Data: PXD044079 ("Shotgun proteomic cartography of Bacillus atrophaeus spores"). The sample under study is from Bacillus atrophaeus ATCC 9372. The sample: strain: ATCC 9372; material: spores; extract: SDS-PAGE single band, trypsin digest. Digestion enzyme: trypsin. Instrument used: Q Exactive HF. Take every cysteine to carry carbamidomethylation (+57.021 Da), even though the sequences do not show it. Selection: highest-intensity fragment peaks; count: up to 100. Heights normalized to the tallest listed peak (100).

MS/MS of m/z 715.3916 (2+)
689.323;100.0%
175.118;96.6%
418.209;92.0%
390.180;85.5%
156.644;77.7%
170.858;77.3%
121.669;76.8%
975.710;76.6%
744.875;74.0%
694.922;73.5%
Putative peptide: VKVLSVDRDNER (90%)
Mods: none; Elemental formula: C59H104N20O21; Monoisotopic mass: 1428.7685 Da; Share of listed intensity explained: 35%; Bonds covered: 3 of 11; Precursor neutral mass: 1428.769 Da
Ion assignments: 689.323 [y5]; 175.118 [y1]; 418.209 [y3]